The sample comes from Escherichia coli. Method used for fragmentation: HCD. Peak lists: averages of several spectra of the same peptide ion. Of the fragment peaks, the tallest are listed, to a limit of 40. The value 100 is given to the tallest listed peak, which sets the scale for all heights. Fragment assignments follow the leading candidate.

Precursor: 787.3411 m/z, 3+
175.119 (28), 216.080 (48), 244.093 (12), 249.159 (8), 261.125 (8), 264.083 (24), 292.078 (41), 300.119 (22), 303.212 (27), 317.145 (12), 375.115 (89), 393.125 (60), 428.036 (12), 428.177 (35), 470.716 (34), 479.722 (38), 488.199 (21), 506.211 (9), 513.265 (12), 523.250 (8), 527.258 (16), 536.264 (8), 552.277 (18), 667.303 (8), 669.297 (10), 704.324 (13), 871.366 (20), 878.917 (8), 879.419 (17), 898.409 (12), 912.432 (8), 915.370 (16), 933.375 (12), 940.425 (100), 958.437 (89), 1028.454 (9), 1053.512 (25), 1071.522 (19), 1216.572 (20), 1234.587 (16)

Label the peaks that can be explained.
940.425: y8-H2O, 958.437: y8, 375.115: b3-H2O, 393.125: b3, 292.078: b2, 479.722: y8++, 470.716: y8-H2O++, 175.119: y1, 1053.512: y9-H2O, 264.083: a2, 488.199: b4-H2O, 1216.572: y10-H2O, 1071.522: y9, 552.277: y4, 527.258: y9-H2O++, 915.370: b8-H3PO4, 1234.587: y10, 244.093: internal-DQ, 669.297: internal-PGHDYV, 506.211: b4, 1028.454: b9-H3PO4, 878.917: y15-H3PO4++, 667.303: y5, 536.264: y9++

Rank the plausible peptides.
C[+57.0215]MTIPS[+79.9663]DQLYLPGHDYVDR
Confidence: probable
Lower-ranked matches: none in contention

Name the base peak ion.
At m/z 940.425: y8-H2O, corresponding to the last 8 residues (PGHDYVDR), charge 1+ after loss of water.